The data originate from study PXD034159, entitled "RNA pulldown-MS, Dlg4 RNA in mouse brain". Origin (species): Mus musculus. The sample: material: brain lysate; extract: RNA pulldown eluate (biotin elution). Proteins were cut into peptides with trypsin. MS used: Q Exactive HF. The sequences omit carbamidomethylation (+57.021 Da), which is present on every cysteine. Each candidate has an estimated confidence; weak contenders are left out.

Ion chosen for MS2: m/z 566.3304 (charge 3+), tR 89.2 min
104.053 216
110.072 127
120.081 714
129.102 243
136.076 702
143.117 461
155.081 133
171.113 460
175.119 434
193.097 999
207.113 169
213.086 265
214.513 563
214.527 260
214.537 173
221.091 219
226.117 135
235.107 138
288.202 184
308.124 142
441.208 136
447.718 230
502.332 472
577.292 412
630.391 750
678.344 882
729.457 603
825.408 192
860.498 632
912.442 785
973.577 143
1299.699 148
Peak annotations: 104.05 (Imm-M); 143.12 (a2); 171.11 (b2); 175.12 (y1); 288.20 (y2); 441.21 (internal-PQNT); 502.33 (y4); 630.39 (y5); 729.46 (y6); 860.50 (y7); 973.58 (y8); 1299.70 (y11-NH3)
Top candidate: LGIPQNTLMVQTLLR (0.99)
Molecular formula: C75H133N21O21S; Calculated monoisotopic mass: 1695.9706 Da; Error: -0.7 ppm